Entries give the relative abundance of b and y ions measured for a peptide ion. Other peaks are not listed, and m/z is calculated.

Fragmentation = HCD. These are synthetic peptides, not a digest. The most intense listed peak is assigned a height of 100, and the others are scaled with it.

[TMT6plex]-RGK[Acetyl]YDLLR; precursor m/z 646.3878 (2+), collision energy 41
(175.119 : 100)(y1) (288.203 : 18)(y2) (386.271 : 11)(b1) (388.734 : 2)(b4^2)
(401.287 : 64)(y3) (425.245 : 2)(y6^2) (443.293 : 6)(b2) (446.248 : 81)(b5^2)
(502.790 : 8)(b6^2) (516.314 : 3)(y4) (559.332 : 6)(b7^2) (679.377 : 3)(y5)
(776.462 : 4)(b4) (849.483 : 4)(y6) (891.489 : 48)(b5) (906.504 : 16)(y7)
(1004.573 : 7)(b6)

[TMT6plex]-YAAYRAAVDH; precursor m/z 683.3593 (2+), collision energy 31
(156.077 : 14)(y1) (271.104 : 4)(y2) (393.234 : 4)(b1) (427.740 : 2)(b5^2)
(464.271 : 2)(b2) (498.777 : 2)(b7^2) (535.308 : 2)(b3) (548.311 : 4)(b8^2)
(605.825 : 100)(b9^2) (698.371 : 1)(b4) (973.485 : 2)(y9)

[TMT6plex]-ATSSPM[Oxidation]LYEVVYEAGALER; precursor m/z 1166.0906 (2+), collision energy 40
(175.119 : 87)(y1) (301.207 : 85)(b1) (402.255 : 56)(b2) (488.283 : 17)(y4)
(489.287 : 83)(b3) (545.304 : 54)(y5) (576.319 : 100)(b4) (616.341 : 76)(y6)
(745.384 : 18)(y7) (820.407 : 21)(b6) (908.447 : 41)(y8) (933.491 : 18)(b7)
(1007.516 : 23)(y9) (1106.584 : 51)(y10) (1235.627 : 30)(y11) (1324.666 : 12)(b10)
(1398.690 : 42)(y12) (1511.774 : 22)(y13)

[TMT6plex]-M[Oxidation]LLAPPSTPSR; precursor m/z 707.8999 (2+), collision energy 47
(175.119 : 100)(y1) (262.151 : 8)(y2) (359.204 : 83)(y3) (371.198 : 2)(y7^2)
(377.206 : 58)(b1) (460.251 : 22)(y4) (490.290 : 29)(b2) (547.283 : 10)(y5)
(603.374 : 20)(b3) (644.336 : 20)(y6) (674.411 : 17)(b4) (741.389 : 61)(y7)
(812.426 : 29)(y8) (925.510 : 16)(y9) (1038.594 : 11)(y10)

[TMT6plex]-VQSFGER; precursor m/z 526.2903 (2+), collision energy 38
(175.119 : 100)(y1) (304.162 : 3)(y2) (329.239 : 38)(b1) (361.183 : 6)(y3)
(457.297 : 30)(b2) (508.251 : 7)(y4) (544.329 : 45)(b3) (595.283 : 12)(y5)
(691.398 : 19)(b4) (723.342 : 25)(y6) (748.419 : 28)(b5) (877.462 : 25)(b6)

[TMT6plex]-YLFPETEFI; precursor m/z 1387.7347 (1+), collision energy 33
(279.170 : 4)(y2) (393.234 : 58)(b1) (506.318 : 99)(b2) (509.261 : 1)(y4)
(653.386 : 100)(b3) (735.356 : 11)(y6) (750.439 : 2)(b4) (879.481 : 17)(b5)
(882.424 : 4)(y7) (980.529 : 9)(b6) (1109.572 : 14)(b7) (1256.640 : 5)(b8)

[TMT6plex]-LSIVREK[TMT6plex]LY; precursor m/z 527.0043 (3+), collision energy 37
(182.081 : 24)(y1) (295.165 : 11)(y2) (343.254 : 23)(b1) (399.774 : 21)(b5^2)
(430.286 : 48)(b2) (464.295 : 10)(b6^2) (469.287 : 7)(y5^2) (518.821 : 6)(y6^2)
(543.370 : 100)(b3) (575.363 : 7)(y7^2) (618.879 : 47)(y8^2) (642.439 : 25)(b4)
(642.924 : 2)(b7^2) (652.423 : 26)(y3) (781.466 : 29)(y4) (798.540 : 1)(b5)
(927.582 : 6)(b6) (937.567 : 1)(y5) (1236.751 : 2)(y8)

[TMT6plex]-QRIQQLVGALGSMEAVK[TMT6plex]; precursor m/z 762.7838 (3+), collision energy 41
(257.669 : 7)(b2^2) (376.276 : 100)(y1) (378.240 : 9)(b4^2) (442.269 : 47)(b5^2)
(475.344 : 35)(y2) (498.811 : 61)(b6^2) (546.381 : 46)(y3) (548.345 : 29)(b7^2)
(576.856 : 95)(b8^2) (612.375 : 63)(b9^2) (668.917 : 12)(b10^2) (675.424 : 36)(y4)
(697.427 : 19)(b11^2) (740.943 : 15)(b12^2) (755.473 : 5)(b4) (806.464 : 16)(y5)
(870.985 : 7)(b14^2) (883.531 : 16)(b5) (893.496 : 12)(y6) (950.518 : 27)(y7)
(996.615 : 8)(b6) (1063.602 : 5)(y8) (1095.684 : 6)(b7) (1223.742 : 9)(b9)